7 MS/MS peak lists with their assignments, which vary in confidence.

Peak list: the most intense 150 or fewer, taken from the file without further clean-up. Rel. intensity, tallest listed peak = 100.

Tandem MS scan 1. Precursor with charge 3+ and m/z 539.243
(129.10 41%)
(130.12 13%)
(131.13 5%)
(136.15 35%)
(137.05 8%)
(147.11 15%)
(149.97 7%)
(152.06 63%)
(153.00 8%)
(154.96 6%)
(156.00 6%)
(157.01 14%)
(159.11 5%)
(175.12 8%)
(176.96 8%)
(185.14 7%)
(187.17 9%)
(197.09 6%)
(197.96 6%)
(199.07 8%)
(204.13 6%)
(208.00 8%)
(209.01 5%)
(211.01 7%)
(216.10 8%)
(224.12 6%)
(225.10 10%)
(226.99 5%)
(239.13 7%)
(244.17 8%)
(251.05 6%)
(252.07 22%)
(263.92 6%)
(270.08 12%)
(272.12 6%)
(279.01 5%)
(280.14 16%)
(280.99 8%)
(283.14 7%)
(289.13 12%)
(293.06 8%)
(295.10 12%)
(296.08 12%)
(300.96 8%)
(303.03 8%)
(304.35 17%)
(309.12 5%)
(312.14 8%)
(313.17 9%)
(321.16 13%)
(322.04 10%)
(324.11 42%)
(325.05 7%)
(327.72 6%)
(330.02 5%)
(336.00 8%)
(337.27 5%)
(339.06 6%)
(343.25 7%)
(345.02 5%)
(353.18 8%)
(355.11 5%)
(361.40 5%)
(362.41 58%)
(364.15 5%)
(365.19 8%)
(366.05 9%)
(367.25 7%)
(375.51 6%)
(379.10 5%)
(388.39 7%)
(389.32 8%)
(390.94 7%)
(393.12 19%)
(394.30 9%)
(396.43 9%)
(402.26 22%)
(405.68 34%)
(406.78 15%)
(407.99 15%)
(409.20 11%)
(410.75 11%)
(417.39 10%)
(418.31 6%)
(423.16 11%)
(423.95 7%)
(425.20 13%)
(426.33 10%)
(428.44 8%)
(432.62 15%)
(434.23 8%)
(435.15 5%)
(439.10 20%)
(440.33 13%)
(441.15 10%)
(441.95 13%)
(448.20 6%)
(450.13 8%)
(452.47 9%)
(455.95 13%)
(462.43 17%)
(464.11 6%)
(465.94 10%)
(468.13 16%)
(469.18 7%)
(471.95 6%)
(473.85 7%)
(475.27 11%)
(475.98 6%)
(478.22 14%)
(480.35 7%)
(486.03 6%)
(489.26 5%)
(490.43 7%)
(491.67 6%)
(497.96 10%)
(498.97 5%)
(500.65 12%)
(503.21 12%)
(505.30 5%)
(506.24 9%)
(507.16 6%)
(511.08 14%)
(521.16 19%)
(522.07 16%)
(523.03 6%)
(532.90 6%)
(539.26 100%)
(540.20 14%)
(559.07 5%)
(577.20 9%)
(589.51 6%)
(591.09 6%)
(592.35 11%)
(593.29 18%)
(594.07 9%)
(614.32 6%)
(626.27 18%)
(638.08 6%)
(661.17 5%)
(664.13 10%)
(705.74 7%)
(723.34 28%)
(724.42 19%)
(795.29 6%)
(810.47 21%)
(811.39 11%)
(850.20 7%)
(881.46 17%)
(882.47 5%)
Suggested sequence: SSS(ph)S(ph)LLASPSHIAAK
Reliability: speculative, 25%
Not ruled out: S(ph)SSS(ph)LLASPSHIAAK (speculative, 20%); S(ph)SS(ph)SLLASPSHIAAK (speculative, 20%); SS(ph)SS(ph)LLASPSHIAAK (speculative, 15%)
Too few site-determining ions to place the modification firmly.
Explained peaks under the best match:
147.11  y1
289.13  y3
402.26  y4
626.27  y6
723.34  y7
362.41  y7 2+
810.47  y8
405.68  y8 2+
881.46  y9
497.96  y10 2+
175.12  b2
129.10  y1-H2O
811.39  y8 isotope
882.47  y9 isotope

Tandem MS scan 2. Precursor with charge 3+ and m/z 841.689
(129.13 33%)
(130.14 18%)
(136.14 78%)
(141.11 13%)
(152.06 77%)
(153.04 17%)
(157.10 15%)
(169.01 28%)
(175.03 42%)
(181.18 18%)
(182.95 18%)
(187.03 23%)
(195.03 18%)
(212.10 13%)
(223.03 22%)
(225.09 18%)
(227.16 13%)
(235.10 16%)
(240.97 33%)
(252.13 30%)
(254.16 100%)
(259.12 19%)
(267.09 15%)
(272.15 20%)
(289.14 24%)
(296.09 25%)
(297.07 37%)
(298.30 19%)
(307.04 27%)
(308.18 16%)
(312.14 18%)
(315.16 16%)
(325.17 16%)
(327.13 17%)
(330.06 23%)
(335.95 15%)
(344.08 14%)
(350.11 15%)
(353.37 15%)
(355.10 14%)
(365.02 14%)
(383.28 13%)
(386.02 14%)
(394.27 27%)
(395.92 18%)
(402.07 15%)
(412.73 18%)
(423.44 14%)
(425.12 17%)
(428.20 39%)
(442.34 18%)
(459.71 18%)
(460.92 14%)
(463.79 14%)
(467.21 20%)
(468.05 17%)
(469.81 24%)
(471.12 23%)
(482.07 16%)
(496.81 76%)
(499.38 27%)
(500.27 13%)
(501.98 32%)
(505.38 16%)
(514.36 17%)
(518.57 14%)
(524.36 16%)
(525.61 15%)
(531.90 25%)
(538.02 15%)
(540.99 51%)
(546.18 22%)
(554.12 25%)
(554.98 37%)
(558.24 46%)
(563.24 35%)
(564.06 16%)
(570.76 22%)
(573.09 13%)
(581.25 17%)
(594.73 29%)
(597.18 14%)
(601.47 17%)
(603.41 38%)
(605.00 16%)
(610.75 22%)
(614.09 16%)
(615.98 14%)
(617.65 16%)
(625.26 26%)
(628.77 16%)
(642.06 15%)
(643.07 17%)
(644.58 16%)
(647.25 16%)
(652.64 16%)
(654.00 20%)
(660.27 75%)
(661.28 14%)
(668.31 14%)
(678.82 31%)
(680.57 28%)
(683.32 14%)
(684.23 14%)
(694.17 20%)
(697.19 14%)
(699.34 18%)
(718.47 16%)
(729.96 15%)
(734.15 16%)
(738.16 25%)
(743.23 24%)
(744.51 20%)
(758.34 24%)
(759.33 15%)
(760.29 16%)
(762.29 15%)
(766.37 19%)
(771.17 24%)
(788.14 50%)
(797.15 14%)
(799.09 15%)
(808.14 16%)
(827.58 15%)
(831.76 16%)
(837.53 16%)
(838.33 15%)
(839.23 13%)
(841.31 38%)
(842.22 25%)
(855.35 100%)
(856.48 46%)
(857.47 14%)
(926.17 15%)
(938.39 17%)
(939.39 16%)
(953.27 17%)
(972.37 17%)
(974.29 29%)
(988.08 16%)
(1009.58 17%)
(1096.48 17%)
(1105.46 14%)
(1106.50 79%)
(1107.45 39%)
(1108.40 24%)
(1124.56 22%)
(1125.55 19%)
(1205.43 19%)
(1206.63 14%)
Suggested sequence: RPAS(ph)PSS(ph)PEHLPAT(ph)PAESPAQR
Reliability: tentative, 40%
Not ruled out: RPASPS(ph)S(ph)PEHLPAT(ph)PAESPAQR (speculative, 35%); RPAS(ph)PS(ph)SPEHLPAT(ph)PAESPAQR (speculative, 25%)
Too few site-determining ions to place the modification firmly.
Explained peaks under the best match:
175.03  y1
152.06  y2 2+
558.24  y5
758.34  y7
855.35  y8
428.20  y8 2+
1107.45  y10
254.16  b2
325.17  b3
660.27  b11 2+
744.51  b13 2+
496.81  b13 3+
157.10  y1-H2O
938.39  y9-H3PO4
678.82  y13-H3PO4 2+
129.13  a1
297.07  a3
759.33  y7 isotope
856.48  y8 isotope

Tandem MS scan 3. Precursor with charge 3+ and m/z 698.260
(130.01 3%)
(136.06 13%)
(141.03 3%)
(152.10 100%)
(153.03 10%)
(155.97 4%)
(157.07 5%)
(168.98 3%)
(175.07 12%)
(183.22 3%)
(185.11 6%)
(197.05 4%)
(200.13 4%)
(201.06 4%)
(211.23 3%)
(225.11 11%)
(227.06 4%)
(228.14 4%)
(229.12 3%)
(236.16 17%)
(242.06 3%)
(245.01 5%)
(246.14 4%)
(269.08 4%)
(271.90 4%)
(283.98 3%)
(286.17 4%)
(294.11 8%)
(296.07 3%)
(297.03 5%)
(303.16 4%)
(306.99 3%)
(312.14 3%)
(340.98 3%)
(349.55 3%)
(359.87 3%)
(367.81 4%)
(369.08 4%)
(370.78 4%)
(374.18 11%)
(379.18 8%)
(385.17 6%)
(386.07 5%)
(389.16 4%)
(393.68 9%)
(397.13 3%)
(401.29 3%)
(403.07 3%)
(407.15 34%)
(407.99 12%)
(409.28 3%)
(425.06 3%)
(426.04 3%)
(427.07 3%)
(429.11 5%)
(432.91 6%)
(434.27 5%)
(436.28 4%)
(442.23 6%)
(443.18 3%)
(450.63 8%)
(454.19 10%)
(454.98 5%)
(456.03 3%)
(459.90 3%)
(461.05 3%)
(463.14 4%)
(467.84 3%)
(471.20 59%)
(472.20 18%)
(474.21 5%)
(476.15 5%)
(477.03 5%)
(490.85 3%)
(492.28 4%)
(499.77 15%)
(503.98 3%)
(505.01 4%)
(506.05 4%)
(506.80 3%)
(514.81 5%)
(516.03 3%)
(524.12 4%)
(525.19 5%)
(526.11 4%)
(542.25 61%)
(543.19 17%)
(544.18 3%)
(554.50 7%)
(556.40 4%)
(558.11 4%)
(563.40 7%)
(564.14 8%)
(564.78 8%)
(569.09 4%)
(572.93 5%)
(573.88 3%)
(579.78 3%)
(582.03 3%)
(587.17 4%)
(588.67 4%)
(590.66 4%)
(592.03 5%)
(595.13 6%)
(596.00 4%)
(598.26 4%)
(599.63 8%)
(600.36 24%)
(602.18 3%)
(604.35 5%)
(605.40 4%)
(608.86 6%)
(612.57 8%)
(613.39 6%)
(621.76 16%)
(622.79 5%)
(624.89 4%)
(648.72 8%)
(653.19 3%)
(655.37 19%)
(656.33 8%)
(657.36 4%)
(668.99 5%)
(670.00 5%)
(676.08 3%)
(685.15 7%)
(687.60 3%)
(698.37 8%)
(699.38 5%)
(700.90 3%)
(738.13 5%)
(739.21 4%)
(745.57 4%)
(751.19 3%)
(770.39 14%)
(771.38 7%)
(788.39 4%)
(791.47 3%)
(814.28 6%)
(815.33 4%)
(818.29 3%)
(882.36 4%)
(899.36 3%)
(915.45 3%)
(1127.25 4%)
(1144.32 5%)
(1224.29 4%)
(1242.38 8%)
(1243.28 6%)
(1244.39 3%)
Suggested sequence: HSS(ph)LPT(ph)ES(ph)DEDIAPAQR
Reliability: fair, 80%
Not ruled out: HS(ph)SLPT(ph)ES(ph)DEDIAPAQR (speculative, 20%)
Too few site-determining ions to place the modification firmly.
Explained peaks under the best match:
175.07  y1
303.16  y2
152.10  y2 2+
374.18  y3
471.20  y4
236.16  y4 2+
542.25  y5
655.37  y6
770.39  y7
899.36  y8
225.11  b2
602.18  b5
454.19  y4-NH3
294.11  b3-H3PO4
407.15  b4-H3PO4
814.28  b7-H3PO4
407.99  b4-H3PO4 isotope
472.20  y4 isotope
543.19  y5 isotope
656.33  y6 isotope
771.38  y7 isotope
815.33  b7-H3PO4 isotope

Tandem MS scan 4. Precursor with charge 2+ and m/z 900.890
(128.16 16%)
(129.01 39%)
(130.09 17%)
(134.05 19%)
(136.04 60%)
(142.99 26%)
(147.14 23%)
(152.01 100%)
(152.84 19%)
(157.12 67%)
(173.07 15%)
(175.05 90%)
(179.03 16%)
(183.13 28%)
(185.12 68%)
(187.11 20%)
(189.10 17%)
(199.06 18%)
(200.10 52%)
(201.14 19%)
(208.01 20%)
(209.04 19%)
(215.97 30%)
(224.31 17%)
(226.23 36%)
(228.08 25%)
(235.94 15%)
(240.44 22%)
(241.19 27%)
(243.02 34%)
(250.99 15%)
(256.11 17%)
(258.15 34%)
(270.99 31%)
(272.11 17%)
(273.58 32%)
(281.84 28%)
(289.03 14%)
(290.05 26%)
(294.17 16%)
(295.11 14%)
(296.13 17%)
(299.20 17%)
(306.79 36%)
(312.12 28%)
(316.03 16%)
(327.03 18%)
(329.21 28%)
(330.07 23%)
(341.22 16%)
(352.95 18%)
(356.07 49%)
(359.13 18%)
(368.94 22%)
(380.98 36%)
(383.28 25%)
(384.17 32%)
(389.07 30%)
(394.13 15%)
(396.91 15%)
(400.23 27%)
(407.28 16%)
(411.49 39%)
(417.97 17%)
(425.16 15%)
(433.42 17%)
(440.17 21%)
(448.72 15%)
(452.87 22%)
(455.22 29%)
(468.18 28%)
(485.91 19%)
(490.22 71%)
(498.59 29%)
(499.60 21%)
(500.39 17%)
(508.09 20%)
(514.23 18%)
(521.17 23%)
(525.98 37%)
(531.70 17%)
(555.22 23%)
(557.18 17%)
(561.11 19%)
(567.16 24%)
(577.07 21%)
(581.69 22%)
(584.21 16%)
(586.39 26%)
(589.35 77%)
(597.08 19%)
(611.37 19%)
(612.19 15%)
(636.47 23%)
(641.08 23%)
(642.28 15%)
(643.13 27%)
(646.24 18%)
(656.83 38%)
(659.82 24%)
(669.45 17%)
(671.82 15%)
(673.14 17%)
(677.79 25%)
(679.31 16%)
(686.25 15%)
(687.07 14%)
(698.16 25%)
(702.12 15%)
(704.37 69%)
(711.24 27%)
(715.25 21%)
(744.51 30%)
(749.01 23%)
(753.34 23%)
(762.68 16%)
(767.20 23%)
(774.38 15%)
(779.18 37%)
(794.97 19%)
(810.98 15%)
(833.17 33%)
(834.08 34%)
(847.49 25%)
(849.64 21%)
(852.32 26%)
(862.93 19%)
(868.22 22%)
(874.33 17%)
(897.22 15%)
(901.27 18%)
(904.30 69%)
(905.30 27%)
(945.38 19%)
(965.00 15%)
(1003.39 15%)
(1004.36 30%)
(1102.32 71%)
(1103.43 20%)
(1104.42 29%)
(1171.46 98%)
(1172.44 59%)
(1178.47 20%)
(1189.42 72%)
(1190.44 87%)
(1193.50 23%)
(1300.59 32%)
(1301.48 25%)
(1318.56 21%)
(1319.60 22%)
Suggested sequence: not identified

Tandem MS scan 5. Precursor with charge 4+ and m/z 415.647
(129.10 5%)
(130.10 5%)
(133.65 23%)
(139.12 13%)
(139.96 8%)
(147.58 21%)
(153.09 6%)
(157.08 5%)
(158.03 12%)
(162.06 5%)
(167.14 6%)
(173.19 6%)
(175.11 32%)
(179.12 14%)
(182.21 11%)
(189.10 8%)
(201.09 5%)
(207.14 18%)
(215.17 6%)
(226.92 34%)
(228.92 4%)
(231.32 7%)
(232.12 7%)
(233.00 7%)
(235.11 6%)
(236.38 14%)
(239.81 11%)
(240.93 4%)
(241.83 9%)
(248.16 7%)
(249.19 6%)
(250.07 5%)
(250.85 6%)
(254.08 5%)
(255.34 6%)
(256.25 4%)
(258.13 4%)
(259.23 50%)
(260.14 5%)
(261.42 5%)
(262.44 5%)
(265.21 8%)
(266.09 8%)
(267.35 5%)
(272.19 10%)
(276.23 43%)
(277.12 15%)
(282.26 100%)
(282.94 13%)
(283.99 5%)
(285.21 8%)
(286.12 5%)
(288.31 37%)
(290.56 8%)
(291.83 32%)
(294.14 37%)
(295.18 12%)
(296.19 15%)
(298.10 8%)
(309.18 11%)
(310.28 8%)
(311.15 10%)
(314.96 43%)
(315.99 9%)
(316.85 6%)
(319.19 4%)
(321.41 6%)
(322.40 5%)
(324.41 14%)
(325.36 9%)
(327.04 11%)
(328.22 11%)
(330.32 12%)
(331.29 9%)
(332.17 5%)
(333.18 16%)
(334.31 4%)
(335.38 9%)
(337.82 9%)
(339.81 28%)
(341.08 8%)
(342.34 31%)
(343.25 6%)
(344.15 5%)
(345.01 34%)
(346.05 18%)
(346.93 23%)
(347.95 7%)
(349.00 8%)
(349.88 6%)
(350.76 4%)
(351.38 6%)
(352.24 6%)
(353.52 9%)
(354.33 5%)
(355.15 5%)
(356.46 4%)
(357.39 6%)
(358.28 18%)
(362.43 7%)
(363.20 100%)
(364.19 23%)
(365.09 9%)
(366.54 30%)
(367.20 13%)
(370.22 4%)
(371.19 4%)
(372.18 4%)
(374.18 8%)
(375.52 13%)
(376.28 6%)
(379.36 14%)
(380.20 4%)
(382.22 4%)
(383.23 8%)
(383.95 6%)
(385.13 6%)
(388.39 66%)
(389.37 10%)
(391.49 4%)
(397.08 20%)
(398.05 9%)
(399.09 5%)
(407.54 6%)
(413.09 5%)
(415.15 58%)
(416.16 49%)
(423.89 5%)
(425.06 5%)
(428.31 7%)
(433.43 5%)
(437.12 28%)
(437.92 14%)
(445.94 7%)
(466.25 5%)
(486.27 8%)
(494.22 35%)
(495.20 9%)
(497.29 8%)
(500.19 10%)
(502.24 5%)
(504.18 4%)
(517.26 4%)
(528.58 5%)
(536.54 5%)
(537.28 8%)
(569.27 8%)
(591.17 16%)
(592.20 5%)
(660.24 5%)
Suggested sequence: RHS(ph)HS(ph)HS(ph)PMSTR
Reliability: firm, 98%
PTMs: phosphorylation on S3, phosphorylation on S5 and phosphorylation on S7
Bond coverage: 5 of 11
Explained peaks:
175.11  y1
276.23  y2
363.20  y3
494.22  y4
294.14  b2
147.58  b2 2+
182.21  b3-H3PO4 2+ or y3 2+
364.19  y3 isotope
495.20  y4 isotope

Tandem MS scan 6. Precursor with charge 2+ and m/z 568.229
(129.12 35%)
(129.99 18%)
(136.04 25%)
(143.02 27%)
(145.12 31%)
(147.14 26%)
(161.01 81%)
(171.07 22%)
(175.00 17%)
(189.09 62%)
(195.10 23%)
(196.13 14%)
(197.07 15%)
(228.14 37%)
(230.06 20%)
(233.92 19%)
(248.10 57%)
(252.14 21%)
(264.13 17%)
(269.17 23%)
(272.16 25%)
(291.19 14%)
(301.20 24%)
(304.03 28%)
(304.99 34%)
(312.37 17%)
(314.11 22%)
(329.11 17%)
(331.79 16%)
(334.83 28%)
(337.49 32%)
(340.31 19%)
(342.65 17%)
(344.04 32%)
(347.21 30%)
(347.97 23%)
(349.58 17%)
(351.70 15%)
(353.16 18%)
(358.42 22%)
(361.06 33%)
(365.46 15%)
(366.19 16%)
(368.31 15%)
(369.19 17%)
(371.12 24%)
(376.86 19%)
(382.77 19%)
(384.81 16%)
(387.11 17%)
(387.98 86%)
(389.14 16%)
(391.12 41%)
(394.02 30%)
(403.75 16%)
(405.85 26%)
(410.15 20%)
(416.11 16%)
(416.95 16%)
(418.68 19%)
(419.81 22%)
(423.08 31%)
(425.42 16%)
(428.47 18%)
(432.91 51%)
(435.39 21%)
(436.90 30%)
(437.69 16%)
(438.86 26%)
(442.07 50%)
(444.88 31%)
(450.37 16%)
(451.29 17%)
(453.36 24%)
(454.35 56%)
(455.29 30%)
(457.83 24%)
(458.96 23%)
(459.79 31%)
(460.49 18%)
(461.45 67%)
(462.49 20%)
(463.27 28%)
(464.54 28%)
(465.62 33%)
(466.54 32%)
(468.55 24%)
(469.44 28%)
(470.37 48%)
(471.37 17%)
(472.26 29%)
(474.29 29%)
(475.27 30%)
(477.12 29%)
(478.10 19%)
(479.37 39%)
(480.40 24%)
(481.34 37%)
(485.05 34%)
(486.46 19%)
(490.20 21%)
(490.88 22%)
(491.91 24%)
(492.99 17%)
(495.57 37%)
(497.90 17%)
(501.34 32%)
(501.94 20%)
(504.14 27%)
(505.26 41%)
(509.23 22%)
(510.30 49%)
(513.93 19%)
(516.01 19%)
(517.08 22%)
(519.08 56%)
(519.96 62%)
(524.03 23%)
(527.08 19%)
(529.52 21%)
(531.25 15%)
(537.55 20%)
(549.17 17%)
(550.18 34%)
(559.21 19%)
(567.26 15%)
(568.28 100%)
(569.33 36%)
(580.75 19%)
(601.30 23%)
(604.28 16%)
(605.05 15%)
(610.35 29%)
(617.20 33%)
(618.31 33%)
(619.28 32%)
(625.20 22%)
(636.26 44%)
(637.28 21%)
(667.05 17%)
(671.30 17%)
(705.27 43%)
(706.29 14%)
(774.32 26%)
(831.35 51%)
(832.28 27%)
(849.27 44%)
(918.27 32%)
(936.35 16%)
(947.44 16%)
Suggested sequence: TSGSSS(ph)SDVTK
Reliability: speculative, 30%
Not ruled out: TSGSSSS(ph)DVTK (speculative, 20%); TSGSS(ph)SSDVTK (speculative, 20%); TSGS(ph)SSSDVTK (speculative, 20%)
Too few site-determining ions to place the modification firmly.
Explained peaks under the best match:
147.14  y1
248.10  y2
347.21  y3
549.17  y5
947.44  y9
189.09  b2
129.12  y1-H2O
705.27  y7-H3PO4
936.35  y10-H3PO4
171.07  b2-H2O
228.14  b3-H2O
161.01  a2
519.08  parent-H3PO4 2+
706.29  y7-H3PO4 isotope

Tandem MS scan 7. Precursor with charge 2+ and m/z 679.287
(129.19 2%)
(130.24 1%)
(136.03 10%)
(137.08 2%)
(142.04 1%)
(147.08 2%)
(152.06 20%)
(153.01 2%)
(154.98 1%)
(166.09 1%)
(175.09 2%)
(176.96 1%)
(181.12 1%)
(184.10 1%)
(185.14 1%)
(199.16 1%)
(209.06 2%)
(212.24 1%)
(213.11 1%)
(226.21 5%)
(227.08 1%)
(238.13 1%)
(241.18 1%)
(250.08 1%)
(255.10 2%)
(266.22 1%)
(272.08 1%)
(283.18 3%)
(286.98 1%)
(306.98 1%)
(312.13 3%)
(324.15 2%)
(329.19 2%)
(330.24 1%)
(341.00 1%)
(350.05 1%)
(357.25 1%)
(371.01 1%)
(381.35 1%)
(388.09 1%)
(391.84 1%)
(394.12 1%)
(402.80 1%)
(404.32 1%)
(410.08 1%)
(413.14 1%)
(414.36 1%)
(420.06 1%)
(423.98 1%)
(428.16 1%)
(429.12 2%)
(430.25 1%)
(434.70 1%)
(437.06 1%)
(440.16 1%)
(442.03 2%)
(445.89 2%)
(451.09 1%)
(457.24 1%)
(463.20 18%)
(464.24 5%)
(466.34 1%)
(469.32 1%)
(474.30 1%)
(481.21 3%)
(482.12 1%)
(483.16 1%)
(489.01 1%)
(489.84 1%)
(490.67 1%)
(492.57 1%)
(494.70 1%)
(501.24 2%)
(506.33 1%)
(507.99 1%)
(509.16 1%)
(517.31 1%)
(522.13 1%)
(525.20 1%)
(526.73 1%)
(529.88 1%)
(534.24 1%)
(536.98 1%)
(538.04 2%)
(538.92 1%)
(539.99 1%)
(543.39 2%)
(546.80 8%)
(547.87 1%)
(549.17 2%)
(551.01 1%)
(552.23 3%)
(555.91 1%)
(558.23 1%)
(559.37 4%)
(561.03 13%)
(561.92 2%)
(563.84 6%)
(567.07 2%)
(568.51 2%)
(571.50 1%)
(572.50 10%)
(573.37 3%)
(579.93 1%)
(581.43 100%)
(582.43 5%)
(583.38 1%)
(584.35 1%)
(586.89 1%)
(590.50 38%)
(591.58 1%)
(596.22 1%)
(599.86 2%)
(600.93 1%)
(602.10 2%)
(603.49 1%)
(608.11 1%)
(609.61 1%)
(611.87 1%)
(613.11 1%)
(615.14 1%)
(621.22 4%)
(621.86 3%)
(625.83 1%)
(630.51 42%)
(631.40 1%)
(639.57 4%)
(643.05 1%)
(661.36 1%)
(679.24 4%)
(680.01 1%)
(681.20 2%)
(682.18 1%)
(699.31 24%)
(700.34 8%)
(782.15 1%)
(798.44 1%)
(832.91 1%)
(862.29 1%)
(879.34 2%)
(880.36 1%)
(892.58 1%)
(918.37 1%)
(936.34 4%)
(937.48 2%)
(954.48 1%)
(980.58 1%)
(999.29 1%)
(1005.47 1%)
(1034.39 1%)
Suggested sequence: S(ph)RGPT(ph)PTATGPR
Reliability: firm, 98%
PTMs: phosphorylation on S1 and phosphorylation on T5
Bond coverage: 1 of 11
Explained peaks:
699.31  y7
255.10  y2-NH3
312.13  y3-NH3
879.34  y9-H3PO4
936.34  y10-H3PO4
546.80  y11-H3PO4 2+
226.21  b2-H3PO4
283.18  b3-H3PO4
561.03  b5-H3PO4
630.51  parent-H3PO4 2+
561.92  b5-H3PO4 isotope
700.34  y7 isotope
880.36  y9-H3PO4 isotope
937.48  y10-H3PO4 isotope

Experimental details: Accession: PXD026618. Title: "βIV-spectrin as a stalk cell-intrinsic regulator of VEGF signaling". Source species: Mus musculus. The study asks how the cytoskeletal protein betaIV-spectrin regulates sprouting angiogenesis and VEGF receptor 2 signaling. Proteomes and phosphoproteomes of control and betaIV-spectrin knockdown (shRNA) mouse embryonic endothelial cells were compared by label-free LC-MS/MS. Note that the instrument was Orbitrap Fusion Lumos. MS2 resolution: low (0.5 m/z tolerance).